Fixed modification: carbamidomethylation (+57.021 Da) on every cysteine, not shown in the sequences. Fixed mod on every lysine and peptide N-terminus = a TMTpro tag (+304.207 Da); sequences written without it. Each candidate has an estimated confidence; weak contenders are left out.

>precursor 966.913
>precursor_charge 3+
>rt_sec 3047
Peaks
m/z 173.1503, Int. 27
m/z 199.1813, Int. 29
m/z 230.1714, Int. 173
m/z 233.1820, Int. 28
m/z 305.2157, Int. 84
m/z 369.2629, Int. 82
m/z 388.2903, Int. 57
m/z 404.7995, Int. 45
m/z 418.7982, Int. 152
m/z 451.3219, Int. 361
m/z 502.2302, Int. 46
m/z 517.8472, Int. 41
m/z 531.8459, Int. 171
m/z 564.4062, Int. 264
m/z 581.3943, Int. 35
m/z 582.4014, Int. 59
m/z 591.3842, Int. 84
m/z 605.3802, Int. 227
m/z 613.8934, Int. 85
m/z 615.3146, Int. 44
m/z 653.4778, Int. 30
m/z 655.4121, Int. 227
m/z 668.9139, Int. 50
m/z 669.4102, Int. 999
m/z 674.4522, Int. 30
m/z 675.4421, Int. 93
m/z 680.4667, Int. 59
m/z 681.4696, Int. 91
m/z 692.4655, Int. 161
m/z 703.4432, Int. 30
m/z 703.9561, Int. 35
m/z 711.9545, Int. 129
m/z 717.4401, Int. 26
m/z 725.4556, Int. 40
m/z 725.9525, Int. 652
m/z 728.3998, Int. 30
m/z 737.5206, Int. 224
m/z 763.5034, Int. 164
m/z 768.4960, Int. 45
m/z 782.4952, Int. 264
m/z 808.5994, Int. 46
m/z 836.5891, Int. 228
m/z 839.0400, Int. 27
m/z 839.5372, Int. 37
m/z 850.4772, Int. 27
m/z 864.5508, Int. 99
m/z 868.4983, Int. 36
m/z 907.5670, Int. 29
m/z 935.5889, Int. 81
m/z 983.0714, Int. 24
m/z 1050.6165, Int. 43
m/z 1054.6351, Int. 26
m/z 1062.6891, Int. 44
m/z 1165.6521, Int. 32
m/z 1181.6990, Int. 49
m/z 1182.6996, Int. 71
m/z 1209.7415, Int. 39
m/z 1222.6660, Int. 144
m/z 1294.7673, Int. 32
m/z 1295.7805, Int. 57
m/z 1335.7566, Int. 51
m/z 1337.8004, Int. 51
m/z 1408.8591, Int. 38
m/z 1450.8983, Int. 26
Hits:
#1 KVPEFQLLIGDDATAQLK	almost certain, 99%
PTMs: only the fixed ones
Formula: C114[13C]21H223N25[15N]6O37
Theoretical neutral mass: 2897.7048 Da
Intensity explained: 72%
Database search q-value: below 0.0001
Observed mass: 2897.717 Da
Residues the ladder does not order: P3-E4
Assigned peaks: intact tag = 305.22 | b1^2 = 369.26 | b2^2 = 418.80 | y1 = 451.32 | PEFQ internal = 502.23 | b4^2 = 531.85 | y2 = 564.41 | b5^2 = 605.38 | PEFQL internal = 615.31 | b6^2 = 669.41 | y3-H2O = 674.45 | y3-NH3 = 675.44 | y3 = 692.47 | b7-NH3^2 = 717.44 | b7^2 = 725.95 | PEFQLL internal = 728.40 | b1 = 737.52 | y4 = 763.50 | b8^2 = 782.50 | a2 = 808.60 | b2 = 836.59 | b9^2 = 839.04 | b9^2 iso1 = 839.54 | y5 = 864.55 | y6 = 935.59 | y7 = 1050.62 | b4 = 1062.69 | y8 = 1165.65 | y9 = 1222.67 | y10 = 1335.76 | b7 = 1450.90

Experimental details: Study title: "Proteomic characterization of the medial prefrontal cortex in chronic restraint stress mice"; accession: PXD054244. Sample organism: Mus musculus. The digesting enzyme was trypsin. The spectra were recorded on Orbitrap Fusion Lumos.